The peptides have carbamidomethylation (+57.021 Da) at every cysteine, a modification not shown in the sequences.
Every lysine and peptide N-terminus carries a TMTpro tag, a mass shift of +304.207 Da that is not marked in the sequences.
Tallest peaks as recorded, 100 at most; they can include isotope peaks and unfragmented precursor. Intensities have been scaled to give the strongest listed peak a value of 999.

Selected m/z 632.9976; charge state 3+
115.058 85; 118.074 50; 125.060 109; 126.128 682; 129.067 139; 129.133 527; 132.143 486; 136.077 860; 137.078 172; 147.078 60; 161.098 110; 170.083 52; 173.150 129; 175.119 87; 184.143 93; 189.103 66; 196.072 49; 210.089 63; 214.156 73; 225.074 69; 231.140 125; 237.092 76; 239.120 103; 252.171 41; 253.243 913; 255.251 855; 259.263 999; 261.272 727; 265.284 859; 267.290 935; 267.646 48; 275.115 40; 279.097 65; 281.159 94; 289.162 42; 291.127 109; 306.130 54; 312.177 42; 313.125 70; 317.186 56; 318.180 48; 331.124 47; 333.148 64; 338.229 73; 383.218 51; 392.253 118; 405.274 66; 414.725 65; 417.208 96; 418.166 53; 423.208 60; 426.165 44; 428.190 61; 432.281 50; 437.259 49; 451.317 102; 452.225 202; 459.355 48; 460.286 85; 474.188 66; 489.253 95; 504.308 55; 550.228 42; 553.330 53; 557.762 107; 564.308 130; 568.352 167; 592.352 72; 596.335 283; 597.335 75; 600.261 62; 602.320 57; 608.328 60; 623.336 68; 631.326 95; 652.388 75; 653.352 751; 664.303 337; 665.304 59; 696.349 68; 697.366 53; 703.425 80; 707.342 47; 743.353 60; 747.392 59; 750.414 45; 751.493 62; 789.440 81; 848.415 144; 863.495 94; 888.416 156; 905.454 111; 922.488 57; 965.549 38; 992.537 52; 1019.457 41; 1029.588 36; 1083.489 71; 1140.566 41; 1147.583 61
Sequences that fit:
  AGYGPIEQLPDYNR 99%
Formula: C79[13C]7H130N20[15N]2O26; Precursor error: +0.4 ppm; Backbone bonds with an ion: 9 of 13; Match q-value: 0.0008; Observed mass: 1895.971 Da; Cleavage: one end was not made by the enzyme; Order not shown by the fragments: A1-Y3, Q8-L9, P10-D11
Annotated peaks: 126.128 reporter; 129.133 reporter; 132.143 reporter; 136.077 imm Y; 175.119 y1; 289.162 y2; 405.274 a2; 452.225 y3; 550.228 y4-17; 596.335 b3; 597.335 b3+i; 653.352 b4; 664.303 y5; 665.304 y5+i; 750.414 b5; 863.495 b6; 888.416 y7-17; 905.454 y7; 992.537 b7; 1147.583 y9

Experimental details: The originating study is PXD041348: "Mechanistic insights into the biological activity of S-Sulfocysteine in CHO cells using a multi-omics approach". The biological source of the sample is Cricetulus griseus. Sample conditions: run type: fraction series; strain: CHO-K1 GS; material: cells; extract: tryptic peptides, high pH reversed-phase fraction; fraction: fraction 2. The proteins had been digested by trypsin. These spectra were measured on timsTOF Pro.